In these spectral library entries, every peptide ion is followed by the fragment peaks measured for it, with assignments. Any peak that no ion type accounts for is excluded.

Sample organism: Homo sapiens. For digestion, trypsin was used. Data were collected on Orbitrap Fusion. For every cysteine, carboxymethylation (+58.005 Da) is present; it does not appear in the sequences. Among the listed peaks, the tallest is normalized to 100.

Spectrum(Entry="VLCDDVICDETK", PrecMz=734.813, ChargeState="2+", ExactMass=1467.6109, mass=np.array([129.102, 147.112, 185.164, 213.159, 247.111, 248.160, 275.105, 277.048, 359.189, 374.175, 377.203, 390.130, 392.075, 491.144, 492.230, 505.159, 576.236, 586.219, 604.227, 635.233, 653.243, 685.283, 703.297, 748.319, 766.326, 865.394, 980.419, 1095.444, 1238.445, 1256.457, 1369.537]), RelativeIntensity=np.array([2.37, 3.45, 73.14, 33.33, 5.44, 7.28, 4.77, 2.93, 3.12, 5.36, 5.65, 3.37, 12.45, 8.94, 7.14, 2.82, 3.41, 2.91, 9.51, 2.50, 33.06, 3.40, 2.59, 2.31, 44.80, 14.77, 18.05, 30.86, 5.09, 100.00, 9.11]), ion=["y1-18", "y1", "a2", "b2", "internal LC-28", "y2", "internal LC", "internal CD", "y3-18", "b3", "y3", "internal LCD", "internal CDD", "internal CDDV", "y4", "internal LCDD", "a5", "b5-18", "b5", "y5-18", "y5", "y11^2", "b6", "y6-18", "y6", "y7", "y8", "y9", "y10-18", "y10", "y11"])
Assignment confidence: 0.99